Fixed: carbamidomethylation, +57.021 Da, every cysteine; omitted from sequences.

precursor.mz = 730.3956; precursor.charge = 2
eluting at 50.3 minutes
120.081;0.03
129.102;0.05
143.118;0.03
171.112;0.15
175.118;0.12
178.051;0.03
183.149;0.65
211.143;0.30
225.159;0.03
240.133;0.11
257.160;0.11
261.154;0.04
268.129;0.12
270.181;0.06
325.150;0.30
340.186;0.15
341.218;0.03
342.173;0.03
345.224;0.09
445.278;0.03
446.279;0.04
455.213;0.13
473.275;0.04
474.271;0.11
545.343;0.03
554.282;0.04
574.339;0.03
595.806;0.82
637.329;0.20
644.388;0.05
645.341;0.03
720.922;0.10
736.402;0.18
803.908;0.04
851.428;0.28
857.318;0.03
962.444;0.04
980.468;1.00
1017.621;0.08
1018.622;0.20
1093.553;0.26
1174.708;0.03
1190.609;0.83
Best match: LGVPIEDVYEGLR, probability 99%
Calculated monoisotopic mass: 1458.7718 Da
Precursor error: +3.3 ppm
Intensity explained: 77%
Bonds covered: 10 of 12
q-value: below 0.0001
Protein's organism: Amycolatopsis mediterranei
Peak labels: y1 at 175.118 | y3 at 345.224 | y4 at 474.271 | y5 at 637.329 | y6 at 736.402 | y7 at 851.428 | y8 at 980.468 | y9 at 1093.553 | y10 at 1190.609 | y10 2+ at 595.806 | y11 2+ at 645.341 | b2 at 171.112 | b3 at 270.181 | a2 at 143.118 | internal PI-CO at 183.149 | internal PI at 211.143 | internal PIE at 340.186 | internal PIED at 455.213 | internal PIEDV at 554.282

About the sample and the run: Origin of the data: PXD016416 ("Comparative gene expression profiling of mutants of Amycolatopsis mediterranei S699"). The sample derives from Amycolatopsis mediterranei S699. Experimental condition: material: cells. For digestion, trypsin was used. Spectrometer: Q Exactive.